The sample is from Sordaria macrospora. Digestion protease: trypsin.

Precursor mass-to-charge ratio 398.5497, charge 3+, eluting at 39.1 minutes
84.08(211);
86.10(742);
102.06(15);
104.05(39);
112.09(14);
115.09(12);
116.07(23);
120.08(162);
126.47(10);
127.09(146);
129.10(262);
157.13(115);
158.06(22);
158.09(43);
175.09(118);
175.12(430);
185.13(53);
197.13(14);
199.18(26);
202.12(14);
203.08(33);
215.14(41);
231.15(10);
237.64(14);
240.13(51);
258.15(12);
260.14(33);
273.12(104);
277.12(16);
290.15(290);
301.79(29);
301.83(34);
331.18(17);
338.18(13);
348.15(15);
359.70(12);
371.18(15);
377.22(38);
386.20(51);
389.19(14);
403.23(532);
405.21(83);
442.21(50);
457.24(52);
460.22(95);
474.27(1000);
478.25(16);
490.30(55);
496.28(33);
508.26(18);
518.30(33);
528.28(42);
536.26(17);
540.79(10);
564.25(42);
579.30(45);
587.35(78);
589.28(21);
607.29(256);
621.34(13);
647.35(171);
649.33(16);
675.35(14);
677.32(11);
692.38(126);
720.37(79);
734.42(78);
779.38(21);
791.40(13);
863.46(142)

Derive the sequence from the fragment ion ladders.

In neutral form, the 3+ precursor at m/z 398.5497 has a mass of 1192.627 Da.

The y series goes from the C-terminus, and its starting value is water plus a proton (19.018):
y1 175.12: +156.10 = R
y2 290.15: +115.03 = D
y3 403.23: +113.08 = L/I
y4 474.27: +71.04 = A
y5 587.35: +113.08 = L/I
y6 734.42: +147.07 = F
y7 863.46: +129.04 = E
Interval from the last y ion to the full peptide (MH+): 330.17 = unidentified residues

b series | from N-terminus | start H+ (1.007):
b2 203.08: +202.07 = a gap, perhaps A + M, or D + S
b3 331.18: +128.10 = K
b4 460.22: +129.04 = E
b5 607.29: +147.07 = F
b6 720.37: +113.08 = L/I

These singly charged ions give only part of the sequence: [202.07]KEFLALDR. Leu and Ile weigh the same, so both are written L.

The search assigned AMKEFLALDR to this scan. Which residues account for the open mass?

AM weighs 202.078, for the gap of 202.07.
Its calculated mass is 1192.627 Da, and the precursor gives 1192.627.

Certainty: confident
Fragment annotation:
  84.08 K-NH3 immonium
  86.10 L/I immonium
  102.06 E immonium
  104.05 M immonium
  112.09 R-NH3 immonium
  120.08 F immonium
  157.13 int(LA-CO)
  158.09 y1-NH3
  175.09 a2
  175.12 y1
  185.13 int(LA)
  202.12 y3++
  203.08 b2
  237.64 y4++
  240.13 int(KE-H2O)
  258.15 int(KE)
  260.14 int(MK)
  273.12 y2-NH3
  277.12 int(EF)
  290.15 y2
  331.18 b3
  371.18 int(MKE-H2O)
  386.20 y3-NH3
  389.19 int(MKE)
  403.23 y3
  405.21 int(KEF)
  442.21 b4-H2O
  457.24 y4-NH3
  460.22 b4
  474.27 y4
  496.28 y8++
  518.30 int(KEFL)
  536.26 int(MKEF)
  579.30 a5
  587.35 y5
  589.28 b5-H2O
  607.29 b5
  692.38 a6
  720.37 b6
  734.42 y6
  863.46 y7